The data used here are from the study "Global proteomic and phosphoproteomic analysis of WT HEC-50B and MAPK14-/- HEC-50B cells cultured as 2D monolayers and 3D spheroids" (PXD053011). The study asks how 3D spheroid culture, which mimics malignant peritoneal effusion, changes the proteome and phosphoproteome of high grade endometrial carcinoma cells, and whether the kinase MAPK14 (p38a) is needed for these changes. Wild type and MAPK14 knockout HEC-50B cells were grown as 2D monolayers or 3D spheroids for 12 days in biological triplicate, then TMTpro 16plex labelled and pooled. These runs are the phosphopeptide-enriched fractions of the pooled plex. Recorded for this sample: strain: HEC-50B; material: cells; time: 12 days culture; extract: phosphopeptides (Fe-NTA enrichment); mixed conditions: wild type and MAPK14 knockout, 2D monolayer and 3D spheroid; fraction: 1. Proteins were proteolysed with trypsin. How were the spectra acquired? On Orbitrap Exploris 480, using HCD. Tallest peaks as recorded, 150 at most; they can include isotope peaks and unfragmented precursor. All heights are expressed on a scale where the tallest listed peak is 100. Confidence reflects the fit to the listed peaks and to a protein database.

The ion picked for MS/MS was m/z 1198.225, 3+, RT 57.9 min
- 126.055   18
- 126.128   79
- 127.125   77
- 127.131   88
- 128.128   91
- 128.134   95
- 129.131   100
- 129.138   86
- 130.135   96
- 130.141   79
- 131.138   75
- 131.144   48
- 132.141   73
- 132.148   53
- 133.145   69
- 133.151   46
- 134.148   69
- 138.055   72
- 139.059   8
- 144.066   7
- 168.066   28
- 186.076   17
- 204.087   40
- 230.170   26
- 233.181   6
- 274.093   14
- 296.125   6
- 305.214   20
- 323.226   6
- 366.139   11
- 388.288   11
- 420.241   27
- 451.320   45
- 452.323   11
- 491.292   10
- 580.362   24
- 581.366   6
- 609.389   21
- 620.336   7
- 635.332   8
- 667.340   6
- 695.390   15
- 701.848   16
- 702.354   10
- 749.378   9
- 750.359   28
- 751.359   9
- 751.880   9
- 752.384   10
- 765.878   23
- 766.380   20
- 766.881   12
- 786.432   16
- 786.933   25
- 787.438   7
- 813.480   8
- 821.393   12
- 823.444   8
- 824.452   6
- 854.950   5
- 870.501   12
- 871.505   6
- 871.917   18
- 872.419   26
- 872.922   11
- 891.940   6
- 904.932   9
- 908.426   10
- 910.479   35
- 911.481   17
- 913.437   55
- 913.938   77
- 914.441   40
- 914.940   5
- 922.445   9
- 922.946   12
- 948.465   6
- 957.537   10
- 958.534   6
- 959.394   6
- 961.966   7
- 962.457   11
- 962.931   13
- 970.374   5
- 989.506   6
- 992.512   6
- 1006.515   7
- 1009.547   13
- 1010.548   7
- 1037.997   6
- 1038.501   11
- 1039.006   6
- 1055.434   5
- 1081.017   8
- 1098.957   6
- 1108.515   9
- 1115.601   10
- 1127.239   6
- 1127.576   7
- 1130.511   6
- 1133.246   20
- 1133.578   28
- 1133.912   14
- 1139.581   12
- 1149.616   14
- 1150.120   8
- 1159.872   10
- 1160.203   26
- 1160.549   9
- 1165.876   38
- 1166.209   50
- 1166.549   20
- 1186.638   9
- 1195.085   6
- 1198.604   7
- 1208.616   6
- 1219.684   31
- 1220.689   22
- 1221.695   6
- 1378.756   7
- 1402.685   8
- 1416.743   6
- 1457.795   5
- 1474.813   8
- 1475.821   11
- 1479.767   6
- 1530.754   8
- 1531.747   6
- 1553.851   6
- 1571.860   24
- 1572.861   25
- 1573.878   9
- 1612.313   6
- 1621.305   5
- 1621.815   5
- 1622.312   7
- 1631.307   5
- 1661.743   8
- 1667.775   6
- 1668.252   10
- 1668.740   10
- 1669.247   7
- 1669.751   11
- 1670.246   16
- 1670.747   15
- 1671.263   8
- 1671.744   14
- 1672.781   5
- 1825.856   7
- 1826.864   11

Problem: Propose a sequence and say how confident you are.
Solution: [TMTpro]-WEETRTPES[Phospho]QPDT[Phospho]PPGTPLVSQDEK[TMTpro]
Estimated confidence: very likely
Lower-ranked matches: [TMTpro]-WEETRT[Phospho]PESQPDT[Phospho]PPGTPLVSQDEK[TMTpro] (long shot)
Same sequence; the site is what is uncertain.

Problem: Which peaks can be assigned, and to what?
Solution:
451.320: y1
580.362: y2
695.390: y3
823.444: y4
910.479: y5
1009.547: y6
1219.684: y8
1474.813: y11
1571.860: y12
786.432: y12^2+
1130.511: y17^2+
491.292: b1
620.336: b2
749.378: b3
667.340: b8^2+
992.512: y6-NH3
1553.851: y12-H2O
1037.997: y16-H2O^2+
1038.501: y16-NH3^2+
989.506: b5-NH3
1402.685: b9-H3PO4
701.848: b9-H3PO4^2+
1530.754: b10-H3PO4
765.878: b10-H3PO4^2+
871.917: b12-H3PO4^2+
305.214: cleaved tag
126.128: reporter
127.125: reporter
127.131: reporter
128.128: reporter
128.134: reporter
129.131: reporter
129.138: reporter
130.135: reporter
130.141: reporter
131.138: reporter
131.144: reporter
132.141: reporter
132.148: reporter
133.145: reporter
133.151: reporter
134.148: reporter
452.323: y1 iso1
581.366: y2 iso1
702.354: b9-H3PO4^2+ iso1
766.380: b10-H3PO4^2+ iso1
766.881: b10-H3PO4^2+ iso2
786.933: y12^2+ iso1
787.438: y12^2+ iso2
824.452: y4 iso1
872.419: b12-H3PO4^2+ iso1
872.922: b12-H3PO4^2+ iso2
911.481: y5 iso1
1010.548: y6 iso1
1039.006: y16-NH3^2+ iso1
1220.689: y8 iso1
1221.695: y8 iso2
1475.821: y11 iso1
1531.747: b10-H3PO4 iso1
1572.861: y12 iso1
1573.878: y12 iso2